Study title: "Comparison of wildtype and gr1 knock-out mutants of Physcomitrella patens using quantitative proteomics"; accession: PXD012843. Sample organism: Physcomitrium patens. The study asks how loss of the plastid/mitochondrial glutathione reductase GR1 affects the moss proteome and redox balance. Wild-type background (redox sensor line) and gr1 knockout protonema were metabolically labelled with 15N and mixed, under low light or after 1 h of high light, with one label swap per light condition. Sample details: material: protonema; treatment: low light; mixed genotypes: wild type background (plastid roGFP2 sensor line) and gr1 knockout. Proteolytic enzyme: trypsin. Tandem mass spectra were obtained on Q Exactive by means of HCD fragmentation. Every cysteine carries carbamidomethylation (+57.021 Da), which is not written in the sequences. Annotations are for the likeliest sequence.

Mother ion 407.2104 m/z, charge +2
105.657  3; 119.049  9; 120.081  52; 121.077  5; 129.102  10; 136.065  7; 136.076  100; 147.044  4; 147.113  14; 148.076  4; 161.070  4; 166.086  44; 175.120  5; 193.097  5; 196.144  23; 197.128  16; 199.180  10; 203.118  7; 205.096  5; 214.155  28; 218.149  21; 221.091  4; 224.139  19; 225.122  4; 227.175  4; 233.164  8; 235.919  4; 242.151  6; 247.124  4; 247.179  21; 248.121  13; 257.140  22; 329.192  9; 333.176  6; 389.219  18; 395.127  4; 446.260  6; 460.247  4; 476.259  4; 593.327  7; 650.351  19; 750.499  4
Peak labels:
147.113	y1 +K
218.149	y2 +A
333.176	y3 +D
446.260	y4 +I
593.327	y5 +F
650.351	y6 +G
221.091	b2 +YG
129.102	y1-18
193.097	a2
205.096	int GF
120.081	imm F
136.076	imm Y
Best match: YGFIDAK [99%]
Modified residues: none
Formula: C39H56N8O11
Precursor error: -0.7 ppm
Intensity explained: 44%
Bond coverage: 6 of 6
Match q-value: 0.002
Observed mass: 812.406 Da
Specificity: one end was not made by the enzyme